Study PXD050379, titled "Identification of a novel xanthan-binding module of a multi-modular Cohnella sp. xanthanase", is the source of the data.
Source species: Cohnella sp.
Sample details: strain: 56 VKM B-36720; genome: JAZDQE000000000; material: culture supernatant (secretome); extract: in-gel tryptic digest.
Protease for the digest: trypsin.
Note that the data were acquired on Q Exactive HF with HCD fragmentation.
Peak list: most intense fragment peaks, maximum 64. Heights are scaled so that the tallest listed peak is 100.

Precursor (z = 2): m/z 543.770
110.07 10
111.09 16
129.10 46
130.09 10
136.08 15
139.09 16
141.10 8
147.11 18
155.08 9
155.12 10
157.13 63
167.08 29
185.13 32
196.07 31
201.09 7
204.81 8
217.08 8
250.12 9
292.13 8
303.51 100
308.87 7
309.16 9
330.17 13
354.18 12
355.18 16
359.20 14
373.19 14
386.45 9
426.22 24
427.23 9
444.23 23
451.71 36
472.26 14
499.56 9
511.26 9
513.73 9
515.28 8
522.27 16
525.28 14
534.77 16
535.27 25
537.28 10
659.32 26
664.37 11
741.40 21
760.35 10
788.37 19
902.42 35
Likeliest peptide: AINEHYSPR
Chance of being right: 99%
Molecular formula: C47H71N15O15 | Calculated mass: 1085.5254 Da | Intensity explained: 31% | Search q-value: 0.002 | Precursor neutral mass: 1085.525 Da | Stretches of unproven order: A1-I2, S7-R9
Ion assignments: 157.13 = a2, 451.71 = y7(2+), 902.42 = y7, 185.13 = b2, 659.32 = y5, 788.37 = y6, 522.27 = y4, 136.08 = immonium Y, 359.20 = y3, 330.17 = y5(2+), 110.07 = immonium H